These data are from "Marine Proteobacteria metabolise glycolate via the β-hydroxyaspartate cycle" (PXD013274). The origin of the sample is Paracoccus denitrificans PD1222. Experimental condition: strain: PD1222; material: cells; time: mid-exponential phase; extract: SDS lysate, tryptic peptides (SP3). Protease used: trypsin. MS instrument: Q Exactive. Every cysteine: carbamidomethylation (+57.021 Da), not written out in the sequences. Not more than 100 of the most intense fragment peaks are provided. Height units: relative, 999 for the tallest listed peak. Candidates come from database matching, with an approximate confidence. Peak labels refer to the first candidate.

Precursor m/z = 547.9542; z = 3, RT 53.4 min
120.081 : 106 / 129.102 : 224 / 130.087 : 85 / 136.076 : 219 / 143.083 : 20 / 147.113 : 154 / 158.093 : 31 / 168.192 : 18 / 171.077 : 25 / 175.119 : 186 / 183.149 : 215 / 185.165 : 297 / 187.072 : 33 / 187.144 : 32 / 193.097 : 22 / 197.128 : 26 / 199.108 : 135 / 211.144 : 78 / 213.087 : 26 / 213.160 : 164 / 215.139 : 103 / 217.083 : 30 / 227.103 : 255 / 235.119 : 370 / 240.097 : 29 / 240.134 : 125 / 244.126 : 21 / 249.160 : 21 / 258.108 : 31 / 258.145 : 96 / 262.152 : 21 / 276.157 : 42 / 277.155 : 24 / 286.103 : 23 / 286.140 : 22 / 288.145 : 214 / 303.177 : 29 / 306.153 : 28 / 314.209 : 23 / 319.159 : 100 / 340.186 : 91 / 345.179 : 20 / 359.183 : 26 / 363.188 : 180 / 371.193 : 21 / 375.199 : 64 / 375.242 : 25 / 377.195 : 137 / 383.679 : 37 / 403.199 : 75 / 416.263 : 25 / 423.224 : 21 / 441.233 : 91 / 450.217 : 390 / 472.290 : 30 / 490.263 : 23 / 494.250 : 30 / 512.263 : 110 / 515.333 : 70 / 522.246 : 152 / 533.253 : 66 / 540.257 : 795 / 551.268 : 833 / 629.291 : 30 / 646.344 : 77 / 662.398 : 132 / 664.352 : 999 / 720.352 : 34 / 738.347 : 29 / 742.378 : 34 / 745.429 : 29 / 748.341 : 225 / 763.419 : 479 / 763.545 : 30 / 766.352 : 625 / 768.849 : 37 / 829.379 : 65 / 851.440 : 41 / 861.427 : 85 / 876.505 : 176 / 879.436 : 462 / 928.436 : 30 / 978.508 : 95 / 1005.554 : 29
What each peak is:
  147.113 y1 +K
  276.157 y2 +E
  363.188 y3 +S
  450.217 y4 +S
  551.268 y5 +T
  664.352 y6 +I
  763.419 y7 +V
  876.505 y8 +L
  1005.554 y9 +E
  235.119 b2 +HP
  306.153 b3 +A
  377.195 b4 +A
  540.257 b5 +Y
  319.159 b6++ +P
  766.352 b7 +E
  383.679 b7++
  879.436 b8 +L
  978.508 b9 +V
  129.102 y1-H2O
  130.087 y1-NH3
  258.145 y2-H2O
  345.179 y3-H2O
  533.253 y5-H2O
  646.344 y6-H2O
  288.145 b3-H2O
  359.183 b4-H2O
  522.246 b5-H2O
  748.341 b7-H2O
  861.427 b8-H2O
  512.263 a5
  851.440 a8
  143.083 internal AA
  185.165 internal LV-CO
  187.144 internal IT-CO
  197.128 internal IT-H2O
  199.108 internal PE-CO
  213.160 internal LV
  215.139 internal IT
  217.083 internal SE
  227.103 internal PE
  240.134 internal PAA
  314.209 internal VIT
  340.186 internal PEL
  403.199 internal PAAY
  629.291 internal PAAYPE
  136.076 immonium Y
Match: HPAAYPELVITSSEK, 99%
Chemical formula: C74H116N18O24; Calculated monoisotopic mass: 1640.8410 Da; Precursor error: -0.1 ppm; Matched intensity: 83%; Bonds covered: 13 of 14; Protein: Probable GTP-binding protein EngB (engB, A1B0E6); Precursor neutral mass: 1640.841 Da; Order taken from the database: H1-P2
Likely co-fragmented peptide: ADVM(ox)FVIQR (2+), giving y1 175.119, b2 187.072, b3 286.140, y2 303.177, y3 416.263, y4 515.333, y5 662.398